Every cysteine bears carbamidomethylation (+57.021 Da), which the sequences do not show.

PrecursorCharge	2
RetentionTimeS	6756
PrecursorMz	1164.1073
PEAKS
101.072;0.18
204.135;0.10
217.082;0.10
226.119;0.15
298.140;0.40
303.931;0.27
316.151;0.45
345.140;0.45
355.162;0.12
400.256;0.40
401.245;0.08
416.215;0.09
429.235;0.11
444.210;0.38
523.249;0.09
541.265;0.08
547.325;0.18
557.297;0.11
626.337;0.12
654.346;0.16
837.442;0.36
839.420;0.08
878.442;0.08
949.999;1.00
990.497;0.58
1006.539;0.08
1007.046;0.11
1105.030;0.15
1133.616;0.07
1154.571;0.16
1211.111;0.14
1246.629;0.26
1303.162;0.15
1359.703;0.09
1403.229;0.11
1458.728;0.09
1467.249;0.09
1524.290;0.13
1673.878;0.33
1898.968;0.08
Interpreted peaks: y2 +GK (204.14), y4 +PV (400.26), y5 +F (547.33), y11 (1133.62), y17 (1673.88), y17²⁺ (837.44), y20²⁺ +PGA (950.00), y21²⁺ +L (1006.54), b2 +ES (217.08), b3 +V (316.15), b4 +L (429.24), b7 +PGA (654.35), b3-H2O (298.14), PGA internal (226.12), PGSGLE internal (541.27), y21²⁺ 13C (1007.05)
Possible peptides:
- ESVLPGAPGSGLESSLAEVFPVGK 90%
Mods: none
Mass error: -2.4 ppm
Matched intensity: 50%
Backbone bonds with an ion: 8 of 23

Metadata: Sample from Mus musculus. Sample conditions: genotype: wild type; health: healthy. The enzyme used for digestion was trypsin. Fragmentation was carried out by HCD, with Q Exactive HF-X as the instrument.